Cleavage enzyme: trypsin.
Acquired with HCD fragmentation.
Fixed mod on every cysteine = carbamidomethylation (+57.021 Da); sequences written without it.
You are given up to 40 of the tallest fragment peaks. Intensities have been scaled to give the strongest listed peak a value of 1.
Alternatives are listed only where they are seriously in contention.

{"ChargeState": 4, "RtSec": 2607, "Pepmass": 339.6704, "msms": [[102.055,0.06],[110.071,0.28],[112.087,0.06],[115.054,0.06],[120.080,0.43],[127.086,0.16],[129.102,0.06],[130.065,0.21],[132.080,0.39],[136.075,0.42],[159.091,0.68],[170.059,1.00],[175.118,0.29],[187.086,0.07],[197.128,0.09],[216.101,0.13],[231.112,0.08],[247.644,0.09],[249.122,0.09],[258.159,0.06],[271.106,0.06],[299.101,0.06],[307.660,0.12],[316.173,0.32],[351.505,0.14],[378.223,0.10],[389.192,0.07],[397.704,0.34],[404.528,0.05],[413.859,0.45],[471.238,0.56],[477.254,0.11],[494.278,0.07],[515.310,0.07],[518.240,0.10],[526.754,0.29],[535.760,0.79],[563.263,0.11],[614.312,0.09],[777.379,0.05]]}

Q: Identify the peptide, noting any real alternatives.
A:
1. VWEFYHYRR (0.99)

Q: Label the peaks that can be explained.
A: 175.118 [y1] | 494.278 [y3] | 247.644 [y3^2] | 316.173 [y4^2] | 397.704 [y5^2] | 471.238 [y6^2] | 535.760 [y7^2] | 477.254 [y3-NH3] | 614.312 [y4-NH3] | 307.660 [y4-NH3^2] | 777.379 [y5-NH3] | 389.192 [y5-NH3^2] | 526.754 [y7-H2O^2] | 258.159 [a2] | 102.055 [Imm-E] | 110.071 [Imm-H] | 112.087 [Imm-R-NH3] | 120.080 [Imm-F] | 136.075 [Imm-Y] | 159.091 [Imm-W]

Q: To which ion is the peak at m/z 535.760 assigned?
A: At m/z 535.760: y7^2, corresponding to the last 7 residues (EFYHYRR), charge 2+.